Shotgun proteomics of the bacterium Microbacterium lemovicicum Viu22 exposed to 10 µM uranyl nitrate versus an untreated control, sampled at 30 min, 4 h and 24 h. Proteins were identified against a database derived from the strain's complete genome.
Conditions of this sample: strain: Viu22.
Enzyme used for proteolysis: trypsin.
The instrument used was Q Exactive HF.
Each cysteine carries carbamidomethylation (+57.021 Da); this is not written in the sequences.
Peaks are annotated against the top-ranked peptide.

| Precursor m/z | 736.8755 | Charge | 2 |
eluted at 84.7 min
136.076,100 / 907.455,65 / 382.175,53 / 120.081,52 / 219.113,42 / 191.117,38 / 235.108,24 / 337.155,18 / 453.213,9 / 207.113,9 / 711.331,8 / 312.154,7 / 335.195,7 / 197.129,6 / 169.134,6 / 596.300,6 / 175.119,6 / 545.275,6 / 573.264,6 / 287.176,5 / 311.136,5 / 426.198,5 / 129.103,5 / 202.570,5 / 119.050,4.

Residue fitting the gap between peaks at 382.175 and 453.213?
Taking the difference yields 71.038, in agreement with alanine (A), residue mass 71.037.

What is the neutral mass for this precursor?
1471.736 Da [(m/z − 1.00728) × 2].

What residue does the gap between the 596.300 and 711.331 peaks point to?
The distance between the peaks is 115.031, which fits the residue mass of aspartate (D), 115.027.

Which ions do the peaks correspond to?
335.195 y3 +STK; 596.300 y5 +NF; 711.331 y6 +D; 907.455 y8 +PV; 219.113 b2 +AF; 382.175 b3 +Y; 453.213 b4 +A; 129.103 y1-H2O; 191.117 a2; 169.134 int. PV-CO; 197.129 int. PV; 207.113 int. YA-CO; 235.108 int. YA; 311.136 int. FY; 312.154 int. PVD; 426.198 int. PVDN; 573.264 int. PVDNF; 120.081 imm F; 136.076 imm Y

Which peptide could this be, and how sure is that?
1) AFYALPVDNFSTK: high, 99%

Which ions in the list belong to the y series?
y3, y5, y6 and y8.

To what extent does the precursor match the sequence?
The calculated m/z equals 736.8746; accordingly, the error equals +1.2 ppm.

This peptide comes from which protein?
DNA polymerase I (polA, A0A147F3P8, Microbacterium testaceum), residues 21 to 33.

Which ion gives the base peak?
The peak at m/z 136.076 comes from imm Y, that is, the immonium ion of tyrosine.